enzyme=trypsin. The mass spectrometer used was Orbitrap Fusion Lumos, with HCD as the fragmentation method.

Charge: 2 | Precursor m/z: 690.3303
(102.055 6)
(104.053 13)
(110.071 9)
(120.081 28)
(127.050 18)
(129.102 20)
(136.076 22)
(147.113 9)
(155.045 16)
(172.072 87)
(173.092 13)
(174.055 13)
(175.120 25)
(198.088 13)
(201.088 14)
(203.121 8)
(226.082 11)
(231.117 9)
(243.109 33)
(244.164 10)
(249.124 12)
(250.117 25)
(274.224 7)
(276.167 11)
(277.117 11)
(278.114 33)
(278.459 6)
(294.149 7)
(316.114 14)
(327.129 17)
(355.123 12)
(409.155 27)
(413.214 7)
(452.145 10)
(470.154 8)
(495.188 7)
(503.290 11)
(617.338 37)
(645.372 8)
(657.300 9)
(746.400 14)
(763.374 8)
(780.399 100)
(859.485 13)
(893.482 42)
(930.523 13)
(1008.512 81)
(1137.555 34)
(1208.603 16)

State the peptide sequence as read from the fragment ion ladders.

The precursor m/z of 690.3303 at charge 2+ translates to a neutral mass of 1378.646 Da.

In the y series, reading runs from the C-terminus and begins at water plus a proton (19.018):
y1 175.120: +156.102 = R
y2 276.167: +101.047 = T
y4 503.290: +227.123 = a gap (could be A + R, or L/I + N, or Q + V, in either order)
y5 617.338: +114.048 = N
y6 780.399: +163.061 = Y
y7 893.482: +113.083 = L/I
y8 1008.512: +115.030 = D
y9 1137.555: +129.043 = E
y10 1208.603: +71.048 = A
Delta (MH+ - last y): 171.05 = a gap (could be G + N, in either order)

b series | from N-terminus | start H+ (1.007):
b2 172.072: +171.065 = a gap (could be G + N, in either order)
b3 243.109: +71.037 = A

That gives [171.065]AEDLYN[227.123]TR; these steps do not settle the rest. L = Leu or Ile.

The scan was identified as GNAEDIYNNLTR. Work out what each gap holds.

- GN: calculated 171.064, observed 171.065
- NL: calculated 227.127, observed 227.123
The whole peptide comes to 1378.648 Da, against 1378.646 measured.

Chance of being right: 99%
What each peak is:
- y1, 175.120
- y2, 276.167
- y4, 503.290
- y5, 617.338
- y6, 780.399
- y7, 893.482
- y8, 1008.512
- y9, 1137.555
- y10, 1208.603
- b2, 172.072
- b3, 243.109
- y6-NH3, 763.374
- b2-NH3, 155.045
- b3-NH3, 226.082
- b4-NH3, 355.123
- b5-NH3, 470.154
- int(AE-CO), 173.092
- int(AE), 201.088
- int(YN-CO), 250.117
- int(YN), 278.114
- int(AED), 316.114
- E immonium, 102.055
- Y immonium, 136.076